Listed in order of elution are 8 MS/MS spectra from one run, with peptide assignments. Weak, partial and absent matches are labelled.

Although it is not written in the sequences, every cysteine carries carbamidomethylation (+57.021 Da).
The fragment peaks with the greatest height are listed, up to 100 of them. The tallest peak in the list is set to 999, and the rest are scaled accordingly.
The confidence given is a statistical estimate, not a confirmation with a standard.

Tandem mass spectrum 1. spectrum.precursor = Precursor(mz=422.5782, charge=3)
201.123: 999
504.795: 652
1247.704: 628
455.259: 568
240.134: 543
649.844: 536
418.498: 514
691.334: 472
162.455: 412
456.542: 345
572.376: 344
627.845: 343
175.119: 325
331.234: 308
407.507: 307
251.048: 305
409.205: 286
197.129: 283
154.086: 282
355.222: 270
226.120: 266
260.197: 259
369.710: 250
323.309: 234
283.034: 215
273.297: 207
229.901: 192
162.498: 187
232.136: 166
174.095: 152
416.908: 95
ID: EKVAEHIQALK (confidence 0.95)
Mass error: -0.9 ppm | Neutral mass: 1264.713 Da | Residues the ladder does not order: E1-K2, A4-E5, I7-Q8, L10-K11
Assignments:
ion	m/z
b2-H2O	240.134
y2	260.197
y3	331.234
y6++	355.222
y8++	455.259
y9++	504.795
y5	572.376

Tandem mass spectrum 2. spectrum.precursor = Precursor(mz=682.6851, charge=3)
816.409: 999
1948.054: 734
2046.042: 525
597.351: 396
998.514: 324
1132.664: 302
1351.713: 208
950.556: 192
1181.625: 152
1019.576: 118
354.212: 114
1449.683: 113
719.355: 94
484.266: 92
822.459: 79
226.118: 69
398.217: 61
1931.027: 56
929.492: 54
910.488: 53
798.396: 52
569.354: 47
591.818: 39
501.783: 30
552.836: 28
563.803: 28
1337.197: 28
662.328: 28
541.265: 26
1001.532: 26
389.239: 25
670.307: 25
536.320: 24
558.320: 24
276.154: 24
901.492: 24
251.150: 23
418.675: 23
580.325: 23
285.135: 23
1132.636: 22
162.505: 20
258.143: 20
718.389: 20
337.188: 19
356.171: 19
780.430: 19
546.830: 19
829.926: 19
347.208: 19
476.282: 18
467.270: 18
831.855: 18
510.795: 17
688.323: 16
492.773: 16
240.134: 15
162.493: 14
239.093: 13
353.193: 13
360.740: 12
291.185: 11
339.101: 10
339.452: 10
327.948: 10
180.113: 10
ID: no peptide assigned
Neutral mass: 2045.033 Da

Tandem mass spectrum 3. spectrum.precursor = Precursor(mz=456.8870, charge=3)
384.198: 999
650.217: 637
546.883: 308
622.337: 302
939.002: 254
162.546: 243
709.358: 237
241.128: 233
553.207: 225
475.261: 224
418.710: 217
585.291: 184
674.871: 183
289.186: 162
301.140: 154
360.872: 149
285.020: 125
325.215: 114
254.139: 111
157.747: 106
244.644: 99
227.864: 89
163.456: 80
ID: SRS[+79.9663]APPAFWAAK (confidence 0.50) / S[+79.9663]RSAPPAFWAAK (confidence 0.40)
Positional isomers that this scan does not fully resolve.
Neutral mass: 1367.639 Da
Assignments, taking the likeliest candidate:
ion	m/z
b5-H3PO4++	241.128
y3	289.186
b4-H3PO4	384.198
y4	475.261
y5	622.337

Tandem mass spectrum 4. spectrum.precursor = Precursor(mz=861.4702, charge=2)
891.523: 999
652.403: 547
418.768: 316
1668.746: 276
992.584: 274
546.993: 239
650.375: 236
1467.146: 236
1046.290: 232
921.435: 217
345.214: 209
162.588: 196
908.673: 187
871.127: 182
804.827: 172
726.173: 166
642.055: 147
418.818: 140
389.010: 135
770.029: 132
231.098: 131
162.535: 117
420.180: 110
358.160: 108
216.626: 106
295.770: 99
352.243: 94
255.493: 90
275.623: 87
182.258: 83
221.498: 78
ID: no confident match
Neutral mass: 1720.926 Da

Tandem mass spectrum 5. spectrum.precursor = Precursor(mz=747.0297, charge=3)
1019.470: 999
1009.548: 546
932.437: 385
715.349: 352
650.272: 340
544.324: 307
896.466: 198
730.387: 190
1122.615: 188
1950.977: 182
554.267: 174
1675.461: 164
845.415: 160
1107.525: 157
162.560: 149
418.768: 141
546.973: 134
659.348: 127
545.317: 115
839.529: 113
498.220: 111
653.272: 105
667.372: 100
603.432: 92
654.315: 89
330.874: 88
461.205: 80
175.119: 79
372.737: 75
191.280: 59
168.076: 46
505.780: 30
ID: KHYGS[+79.9663]VELLISSDADGAIQR (confidence 0.90)
Mass error: -0.4 ppm | Neutral mass: 2238.067 Da | Residues the ladder does not order: K1-L9, G16-Q19
Assignments:
ion	m/z
y1	175.119
y5	544.324
b9++	554.267
b11++	654.315
y6	659.348
y7	730.387
y8	845.415
b8-H3PO4	896.466
y9	932.437
b9-H3PO4	1009.548
y10	1019.470
b9	1107.525

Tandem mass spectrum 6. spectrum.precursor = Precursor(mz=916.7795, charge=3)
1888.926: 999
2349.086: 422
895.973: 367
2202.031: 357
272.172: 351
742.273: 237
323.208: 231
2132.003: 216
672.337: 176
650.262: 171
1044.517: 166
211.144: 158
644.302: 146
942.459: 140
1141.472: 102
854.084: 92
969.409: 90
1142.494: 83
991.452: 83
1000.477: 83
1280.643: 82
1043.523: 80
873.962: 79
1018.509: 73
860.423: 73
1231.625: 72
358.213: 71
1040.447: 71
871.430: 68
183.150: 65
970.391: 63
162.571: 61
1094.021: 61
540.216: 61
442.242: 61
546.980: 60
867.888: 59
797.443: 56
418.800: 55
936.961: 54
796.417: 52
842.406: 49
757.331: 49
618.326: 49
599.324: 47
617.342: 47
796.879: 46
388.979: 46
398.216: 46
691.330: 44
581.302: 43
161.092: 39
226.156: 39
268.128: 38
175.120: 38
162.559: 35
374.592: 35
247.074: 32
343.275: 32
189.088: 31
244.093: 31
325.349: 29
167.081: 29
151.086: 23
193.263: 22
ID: TSPLFANEPPKPSQITANLSDTS[+79.9663]PR (confidence 0.85) / TSPLFANEPPKPSQITANLSDT[+79.9663]SPR (confidence 0.05)
Positional isomers that this scan does not fully resolve.
Mass error: -0.0 ppm | Neutral mass: 2747.317 Da | Residues the ladder does not order: T1-S2, P3-A6, N7-E8, P9-I15, N18-L19, S20-D21, T22-S23
Assignments, taking the likeliest candidate:
ion	m/z
a2	161.092
y1	175.120
int PL-CO	183.150
b2	189.088
int PL	211.144
int PK	226.156
int NE	244.093
b3-H2O	268.128
y2	272.172
int PPK	323.208
int PLF	358.213
y4-H3PO4	442.242
y4	540.216
b6-H2O	599.324
b6	617.342
y6-H3PO4	644.302
int PLFANE	672.337
y6	742.273
b8-H2O	842.406
b8	860.423
y8-H3PO4	871.430
y17-H3PO4++	895.973
y9-H3PO4	942.459
y8	969.409
y18-H2O++	1000.477
y9	1040.447
y10-H3PO4	1043.523
y10	1141.472
y23-H3PO4++	1231.625
y23++	1280.643
y17	1888.926
y19	2132.003

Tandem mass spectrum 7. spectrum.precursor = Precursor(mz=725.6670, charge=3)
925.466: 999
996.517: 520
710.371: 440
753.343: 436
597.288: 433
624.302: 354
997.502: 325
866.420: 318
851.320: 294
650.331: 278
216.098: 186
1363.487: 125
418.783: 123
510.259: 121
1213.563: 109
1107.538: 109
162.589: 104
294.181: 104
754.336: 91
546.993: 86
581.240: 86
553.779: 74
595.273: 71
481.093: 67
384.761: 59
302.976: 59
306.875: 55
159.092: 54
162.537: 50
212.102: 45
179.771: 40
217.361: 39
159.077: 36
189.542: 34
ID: SAAS[+79.9663]PDLELSQASQLSSEFK (confidence 0.65) / S[+79.9663]AASPDLELSQASQLSSEFK (confidence 0.35)
Positional isomers that this scan does not fully resolve.
Neutral mass: 2173.979 Da
Assignments, taking the likeliest candidate:
ion	m/z
b2	159.077
b3-H2O	212.102
int SQ	216.098
y2	294.181
y4	510.259
y10-H2O++	553.779
y5	597.288
b7-H3PO4	624.302
y6	710.371
b8-H3PO4	753.343
b8	851.320
b9-H3PO4	866.420
y8	925.466
y10-NH3	1107.538

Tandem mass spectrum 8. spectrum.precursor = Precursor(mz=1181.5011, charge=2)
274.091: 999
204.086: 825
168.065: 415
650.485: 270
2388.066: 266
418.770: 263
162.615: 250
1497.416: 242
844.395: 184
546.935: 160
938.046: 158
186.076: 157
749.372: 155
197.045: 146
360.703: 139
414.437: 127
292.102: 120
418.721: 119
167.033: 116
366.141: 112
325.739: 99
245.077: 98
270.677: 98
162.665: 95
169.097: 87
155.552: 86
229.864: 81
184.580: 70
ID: not identified
Neutral mass: 2360.988 Da

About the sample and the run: Organism: Carassius carassius. The study asks how protein phosphorylation in the brain and liver of the anoxia-tolerant crucian carp changes during anoxia and reoxygenation. Fish were kept 5 days in normoxia, 5 days in anoxia, or 5 days in anoxia followed by 1 day of reoxygenation, and phosphopeptides were quantified label-free. This deposit holds only brain runs. Recorded for this sample: material: brain; extract: phosphopeptides (TiO2 enrichment). The digestion used trypsin. Run on Q Exactive.